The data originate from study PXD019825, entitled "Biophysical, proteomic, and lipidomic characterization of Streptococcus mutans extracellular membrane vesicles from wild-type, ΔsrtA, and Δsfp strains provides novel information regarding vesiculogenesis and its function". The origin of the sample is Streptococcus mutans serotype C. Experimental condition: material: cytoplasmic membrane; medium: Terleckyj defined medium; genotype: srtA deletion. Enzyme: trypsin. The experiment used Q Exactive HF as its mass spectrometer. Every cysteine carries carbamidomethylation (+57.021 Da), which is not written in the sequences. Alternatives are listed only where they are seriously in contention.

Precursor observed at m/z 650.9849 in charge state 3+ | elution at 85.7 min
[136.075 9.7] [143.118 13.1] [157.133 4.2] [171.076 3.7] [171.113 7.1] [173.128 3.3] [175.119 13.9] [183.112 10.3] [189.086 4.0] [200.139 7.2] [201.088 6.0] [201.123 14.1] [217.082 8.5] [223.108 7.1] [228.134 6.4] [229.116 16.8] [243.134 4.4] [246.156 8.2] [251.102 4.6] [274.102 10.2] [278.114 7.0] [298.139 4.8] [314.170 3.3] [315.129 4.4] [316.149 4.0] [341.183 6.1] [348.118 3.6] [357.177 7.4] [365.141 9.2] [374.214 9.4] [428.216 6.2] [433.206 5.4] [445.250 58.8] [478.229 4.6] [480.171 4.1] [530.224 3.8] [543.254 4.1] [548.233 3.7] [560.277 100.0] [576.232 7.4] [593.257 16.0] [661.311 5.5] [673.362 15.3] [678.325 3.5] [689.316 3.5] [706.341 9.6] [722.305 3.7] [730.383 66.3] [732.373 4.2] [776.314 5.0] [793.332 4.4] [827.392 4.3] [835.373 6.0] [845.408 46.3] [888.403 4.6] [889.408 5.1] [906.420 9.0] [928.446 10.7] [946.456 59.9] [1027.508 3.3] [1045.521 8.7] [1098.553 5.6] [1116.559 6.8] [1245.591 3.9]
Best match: LDSYNIEAVTDGIDAQAR (prob. 0.99)
Modified residues: none
Monoisotopic mass: 1949.9330 Da
Bond coverage: 15 of 17
Source protein: 2-isopropylmalate synthase (leuA, A0AAX1K392)
Organism: Streptococcus mutans
Fragment annotation: 136.075 [Y immonium], 143.118 [internal-AV-CO], 171.113 [internal-AV], 175.119 [y1], 189.086 [internal-TD-CO], 200.139 [internal-NI-CO], 201.088 [internal-EA], 201.123 [a2], 217.082 [internal-TD], 223.108 [internal-SY-CO], 228.134 [internal-NI], 229.116 [b2], 243.134 [internal-IE], 246.156 [y2], 251.102 [internal-SY], 274.102 [internal-TDG], 278.114 [internal-YN], 298.139 [b3-H2O], 314.170 [internal-IEA], 315.129 [internal-DAQ], 316.149 [b3], 357.177 [y7-NH3 2+], 374.214 [y3], 428.216 [internal-NIEA], 445.250 [y4], 478.229 [internal-SYNI], 480.171 [internal-DSYN], 543.254 [y5-NH3], 560.277 [y5], 576.232 [b5-NH3], 593.257 [b5], 673.362 [y6], 689.316 [b6-NH3], 706.341 [b6], 730.383 [y7], 827.392 [y8-H2O], 835.373 [b7], 845.408 [y8], 888.403 [b8-H2O], 889.408 [b8-H2O M+1], 906.420 [b8], 928.446 [y9-H2O], 946.456 [y9], 1027.508 [y10-H2O], 1045.521 [y10], 1098.553 [y11-H2O], 1116.559 [y11], 1245.591 [y12]